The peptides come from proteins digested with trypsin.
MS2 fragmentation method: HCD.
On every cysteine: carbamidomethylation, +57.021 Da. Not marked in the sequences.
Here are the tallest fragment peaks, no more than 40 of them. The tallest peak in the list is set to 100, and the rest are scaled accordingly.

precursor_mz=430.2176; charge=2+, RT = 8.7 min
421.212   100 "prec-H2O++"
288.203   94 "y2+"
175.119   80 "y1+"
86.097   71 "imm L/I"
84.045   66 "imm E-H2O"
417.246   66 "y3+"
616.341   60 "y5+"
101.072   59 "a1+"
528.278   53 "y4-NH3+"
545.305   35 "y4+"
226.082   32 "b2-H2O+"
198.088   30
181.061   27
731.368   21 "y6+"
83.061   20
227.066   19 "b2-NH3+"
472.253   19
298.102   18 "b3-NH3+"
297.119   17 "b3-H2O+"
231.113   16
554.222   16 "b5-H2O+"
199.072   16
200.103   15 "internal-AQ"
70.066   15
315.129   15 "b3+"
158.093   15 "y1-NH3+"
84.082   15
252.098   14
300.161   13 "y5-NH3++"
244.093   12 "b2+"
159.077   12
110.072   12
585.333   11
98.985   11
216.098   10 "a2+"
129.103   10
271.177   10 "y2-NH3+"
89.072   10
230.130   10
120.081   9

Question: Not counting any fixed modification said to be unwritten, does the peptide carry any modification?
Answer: No modification to report.

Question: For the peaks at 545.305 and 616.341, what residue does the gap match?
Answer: gap=71.036; residue=alanine (A); residue mass=71.037

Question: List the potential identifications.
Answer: {"QDAQEIR": 0.99}

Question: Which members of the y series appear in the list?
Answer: y1, y2, y3, y4, y5 and y6.

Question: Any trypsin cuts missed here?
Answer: Missed sites: 0.

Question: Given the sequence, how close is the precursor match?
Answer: With a calculated m/z of 430.2170, the error comes to +1.3 ppm.